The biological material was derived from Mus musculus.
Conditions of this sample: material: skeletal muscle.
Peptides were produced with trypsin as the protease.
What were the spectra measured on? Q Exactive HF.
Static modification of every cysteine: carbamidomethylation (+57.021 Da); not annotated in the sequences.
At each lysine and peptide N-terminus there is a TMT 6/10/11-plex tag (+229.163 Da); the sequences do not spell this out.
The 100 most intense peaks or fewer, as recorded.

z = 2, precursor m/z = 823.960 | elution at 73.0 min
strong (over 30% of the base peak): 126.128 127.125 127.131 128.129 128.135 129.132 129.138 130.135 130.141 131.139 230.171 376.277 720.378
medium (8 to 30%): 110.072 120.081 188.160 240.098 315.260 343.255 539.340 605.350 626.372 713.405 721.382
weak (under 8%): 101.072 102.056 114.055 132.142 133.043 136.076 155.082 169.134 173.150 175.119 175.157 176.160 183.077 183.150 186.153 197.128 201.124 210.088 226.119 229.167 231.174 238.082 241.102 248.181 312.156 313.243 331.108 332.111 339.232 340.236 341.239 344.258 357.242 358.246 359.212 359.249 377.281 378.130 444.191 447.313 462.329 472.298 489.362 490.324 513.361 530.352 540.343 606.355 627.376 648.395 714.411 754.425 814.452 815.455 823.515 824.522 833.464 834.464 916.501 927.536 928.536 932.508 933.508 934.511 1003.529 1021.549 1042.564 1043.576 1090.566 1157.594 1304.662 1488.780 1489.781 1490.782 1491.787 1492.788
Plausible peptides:
  LFDDLTSSYK: near certain, 99%
Mods: only the fixed ones | Explained intensity: 85% | Bonds covered: 9 of 9 | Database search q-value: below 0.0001 | Organism: Mus musculus
Labelled peaks: 376.28 y1; 539.34 y2; 626.37 y3; 713.41 y4; 814.45 y5; 927.54 y6; 1042.56 y7; 1157.59 y8; 1304.66 y9; 343.26 b1; 490.32 b2; 605.35 b3; 720.38 b4; 833.46 b5; 934.51 b6; 1021.55 b7; 916.50 b6-H2O; 1003.53 b7-H2O; 1090.57 b8-H2O; 315.26 a1; 462.33 a2; 378.13 internal FDD; 120.08 F immonium; 136.08 Y immonium; 230.17 intact tag; 126.13 tag reporter; 127.13 tag reporter; 127.13 tag reporter; 128.13 tag reporter; 128.14 tag reporter; 129.13 tag reporter; 129.14 tag reporter; 130.14 tag reporter; 130.14 tag reporter; 131.14 tag reporter; 132.14 tag reporter isotope; 231.17 intact tag isotope; 344.26 b1 isotope; 377.28 y1 isotope; 540.34 y2 isotope; 606.36 b3 isotope; 627.38 y3 isotope; 714.41 y4 isotope; 721.38 b4 isotope; 815.46 y5 isotope; 834.46 b5 isotope; 928.54 y6 isotope; 1043.58 y7 isotope